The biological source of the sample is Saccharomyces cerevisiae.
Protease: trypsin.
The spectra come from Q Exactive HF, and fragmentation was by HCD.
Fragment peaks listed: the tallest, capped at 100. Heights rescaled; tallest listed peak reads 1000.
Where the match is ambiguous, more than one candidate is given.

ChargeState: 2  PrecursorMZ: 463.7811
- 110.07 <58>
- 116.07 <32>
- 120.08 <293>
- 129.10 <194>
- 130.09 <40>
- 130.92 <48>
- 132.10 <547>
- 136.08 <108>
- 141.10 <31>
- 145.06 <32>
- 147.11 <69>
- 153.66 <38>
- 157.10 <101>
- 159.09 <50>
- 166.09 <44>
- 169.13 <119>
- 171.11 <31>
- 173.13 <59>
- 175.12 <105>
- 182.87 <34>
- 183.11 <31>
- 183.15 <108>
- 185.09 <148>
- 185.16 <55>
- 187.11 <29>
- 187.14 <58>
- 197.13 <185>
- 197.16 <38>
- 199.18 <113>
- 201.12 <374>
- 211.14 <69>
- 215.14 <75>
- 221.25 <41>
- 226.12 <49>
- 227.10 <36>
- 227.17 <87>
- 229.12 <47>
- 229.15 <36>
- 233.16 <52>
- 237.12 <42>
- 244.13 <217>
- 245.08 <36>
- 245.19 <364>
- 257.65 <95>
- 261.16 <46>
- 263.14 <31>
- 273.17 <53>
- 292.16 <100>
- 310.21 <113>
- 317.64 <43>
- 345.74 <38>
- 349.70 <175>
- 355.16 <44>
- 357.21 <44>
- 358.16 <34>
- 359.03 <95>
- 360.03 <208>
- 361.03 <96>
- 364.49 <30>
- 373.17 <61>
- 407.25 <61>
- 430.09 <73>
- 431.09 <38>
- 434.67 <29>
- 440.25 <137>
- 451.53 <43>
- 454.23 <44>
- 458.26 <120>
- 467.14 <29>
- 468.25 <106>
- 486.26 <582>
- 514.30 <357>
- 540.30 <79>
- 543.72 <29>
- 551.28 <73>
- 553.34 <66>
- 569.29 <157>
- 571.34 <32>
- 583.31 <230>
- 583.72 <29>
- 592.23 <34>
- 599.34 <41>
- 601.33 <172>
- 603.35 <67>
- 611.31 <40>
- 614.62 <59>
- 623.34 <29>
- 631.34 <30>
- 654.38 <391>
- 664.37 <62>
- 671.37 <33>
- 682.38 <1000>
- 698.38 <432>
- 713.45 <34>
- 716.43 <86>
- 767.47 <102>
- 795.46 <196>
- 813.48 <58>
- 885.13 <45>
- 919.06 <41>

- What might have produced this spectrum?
  KDEIPVLL, probability 99%

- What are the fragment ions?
  - 132.10: y1+
- 245.19: y2+
- 244.13: b2+
- 373.17: b3+
- 486.26: b4+
- 583.31: b5+
- 292.16: b5++
- 682.38: b6+
- 795.46: b7+
- 227.17: y2-H2O+
- 226.12: b2-H2O+
- 227.10: b2-NH3+
- 355.16: b3-H2O+
- 468.25: b4-H2O+
- 664.37: b6-H2O+
- 458.26: a4+
- 654.38: a6+
- 767.47: a7+
- 310.21: int IPV
- 358.16: int DEI

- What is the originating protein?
  Elongation factor 2 (EFT1, P32324), residues 293 to 300.

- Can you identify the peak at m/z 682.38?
  The peak at m/z 682.38 is the ion b6+, which here means the first 6 residues (KDEIPV), charge 1+.

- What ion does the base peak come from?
  The signal at m/z 682.38 corresponds to b6+, namely the first 6 residues (KDEIPV), charge 1+.